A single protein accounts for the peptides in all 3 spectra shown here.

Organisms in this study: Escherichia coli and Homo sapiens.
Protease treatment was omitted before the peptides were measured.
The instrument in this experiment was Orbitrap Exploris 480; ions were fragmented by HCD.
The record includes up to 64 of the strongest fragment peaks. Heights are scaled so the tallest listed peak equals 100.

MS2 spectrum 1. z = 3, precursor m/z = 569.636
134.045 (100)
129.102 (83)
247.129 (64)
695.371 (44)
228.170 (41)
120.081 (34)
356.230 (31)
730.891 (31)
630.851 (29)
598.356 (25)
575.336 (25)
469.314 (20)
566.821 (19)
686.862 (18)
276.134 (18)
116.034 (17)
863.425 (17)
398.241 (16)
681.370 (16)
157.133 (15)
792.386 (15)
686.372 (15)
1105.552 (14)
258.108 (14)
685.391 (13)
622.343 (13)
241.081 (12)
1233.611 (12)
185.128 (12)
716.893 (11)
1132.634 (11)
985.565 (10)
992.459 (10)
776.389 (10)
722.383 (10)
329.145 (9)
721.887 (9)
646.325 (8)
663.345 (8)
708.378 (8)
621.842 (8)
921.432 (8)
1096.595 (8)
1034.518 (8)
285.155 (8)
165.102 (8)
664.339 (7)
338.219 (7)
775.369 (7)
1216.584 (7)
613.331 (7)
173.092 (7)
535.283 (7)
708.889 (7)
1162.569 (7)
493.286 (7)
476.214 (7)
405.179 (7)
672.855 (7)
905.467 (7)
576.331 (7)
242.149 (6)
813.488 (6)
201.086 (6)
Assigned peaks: 134.045 -> y1 +D, 247.129 -> y2 +L, 228.170 -> b2 +VK, 356.230 -> b3 +Q, 469.314 -> b4 +I, 598.356 -> b5 +E, 685.391 -> b6 +S, 813.488 -> b7 +K, 985.565 -> b9 +TA, 493.286 -> b9^2, 1132.634 -> b10 +F, 566.821 -> b10^2, 630.851 -> b11^2 +Q, 695.371 -> b12^2 +E, 730.891 -> b13^2 +A, 116.034 -> y1-H2O, 775.369 -> y7-H2O, 338.219 -> b3-H2O, 398.241 -> b7-H2O^2, 621.842 -> b11-H2O^2, 622.343 -> b11-NH3^2, 686.372 -> b12-H2O^2, 686.862 -> b12-NH3^2, 721.887 -> b13-H2O^2, 722.383 -> b13-NH3^2, 157.133 -> int. AL-CO, 173.092 -> int. TA, 185.128 -> int. AL, 201.086 -> int. EA, 242.149 -> int. QI, 258.108 -> int. QE, 276.134 -> int. FQ, 329.145 -> int. QEA, 405.179 -> int. FQE, 476.214 -> int. AFQE, 120.081 -> imm. F
Peptide: VKQIESKTAFQEALD
Certainty: high

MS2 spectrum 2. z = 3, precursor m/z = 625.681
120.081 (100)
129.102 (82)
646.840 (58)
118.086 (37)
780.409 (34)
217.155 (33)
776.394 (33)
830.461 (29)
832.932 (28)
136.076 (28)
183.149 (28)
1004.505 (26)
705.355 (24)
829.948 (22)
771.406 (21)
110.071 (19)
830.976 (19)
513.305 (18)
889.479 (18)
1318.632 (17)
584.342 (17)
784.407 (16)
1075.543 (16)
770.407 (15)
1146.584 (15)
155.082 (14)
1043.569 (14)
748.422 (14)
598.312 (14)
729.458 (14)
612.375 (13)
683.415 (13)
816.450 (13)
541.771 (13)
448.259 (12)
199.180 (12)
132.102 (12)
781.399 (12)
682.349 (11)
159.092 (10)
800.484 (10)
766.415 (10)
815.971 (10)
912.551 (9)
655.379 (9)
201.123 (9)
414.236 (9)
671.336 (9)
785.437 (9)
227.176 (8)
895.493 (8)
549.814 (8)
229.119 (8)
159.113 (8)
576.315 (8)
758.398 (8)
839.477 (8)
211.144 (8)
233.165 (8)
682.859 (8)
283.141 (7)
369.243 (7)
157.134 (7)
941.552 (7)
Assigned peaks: 118.086 -> y1 +V, 217.155 -> y2 +V, 729.458 -> y7, 800.484 -> y8 +A, 448.259 -> b4, 576.315 -> b5 +Q, 705.355 -> b6 +E, 776.394 -> b7 +A, 889.479 -> b8 +L, 1004.505 -> b9 +D, 1075.543 -> b10 +A, 1146.584 -> b11 +A, 1318.632 -> b13 +GD, 780.409 -> b15^2 +KL, 829.948 -> b16^2 +V, 771.406 -> b15-H2O^2, 414.236 -> int. GDKL, 120.081 -> imm. F
Peptide: KTAFQEALDAAGDKLVVV
Certainty: high

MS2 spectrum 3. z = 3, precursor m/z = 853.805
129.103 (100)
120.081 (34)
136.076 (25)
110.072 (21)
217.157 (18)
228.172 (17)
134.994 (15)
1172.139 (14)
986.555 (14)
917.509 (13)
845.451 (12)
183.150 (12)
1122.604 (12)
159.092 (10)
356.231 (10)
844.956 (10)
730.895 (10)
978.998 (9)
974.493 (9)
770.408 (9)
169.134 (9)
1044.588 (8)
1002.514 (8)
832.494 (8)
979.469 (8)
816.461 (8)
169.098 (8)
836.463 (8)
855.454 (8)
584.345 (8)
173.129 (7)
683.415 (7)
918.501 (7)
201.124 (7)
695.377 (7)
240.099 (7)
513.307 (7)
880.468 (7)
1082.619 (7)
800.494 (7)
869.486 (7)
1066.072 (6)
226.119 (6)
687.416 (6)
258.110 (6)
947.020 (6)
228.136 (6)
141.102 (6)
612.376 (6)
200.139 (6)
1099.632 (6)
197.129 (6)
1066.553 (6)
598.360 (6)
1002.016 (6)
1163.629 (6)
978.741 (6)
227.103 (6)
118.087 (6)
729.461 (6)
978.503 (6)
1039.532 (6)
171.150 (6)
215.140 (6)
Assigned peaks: 118.087 -> y1 +V, 217.157 -> y2 +V, 729.461 -> y7, 800.494 -> y8 +A, 986.555 -> y10 +DA, 1099.632 -> y11 +L, 228.172 -> b2 +VK, 356.231 -> b3 +Q, 598.360 -> b5 +IE, 695.377 -> b12^2, 730.895 -> b13^2 +A, 844.956 -> b15^2 +LD, 880.468 -> b16^2 +A, 1002.016 -> b19^2 +AGD, 1066.072 -> b20^2 +K, 1122.604 -> b21^2 +L, 1172.139 -> b22^2 +V, 1082.619 -> y11-NH3, 1163.629 -> b22-NH3^2, 258.110 -> int. DAA, 120.081 -> imm. F, 845.451 -> b15^2+i, 1002.514 -> b19^2+i
Peptide: VKQIESKTAFQEALDAAGDKLVVV
Certainty: high

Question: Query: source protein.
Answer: Thioredoxin (TXN, P10599, Homo sapiens).

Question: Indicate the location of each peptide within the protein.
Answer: VKQIESKTAFQEALD (2-16), VKQIESKTAFQEALDAAGDKLVVV (2-25), KTAFQEALDAAGDKLVVV (8-25).

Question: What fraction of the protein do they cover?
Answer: That is 24 of 105 residues, so 23%.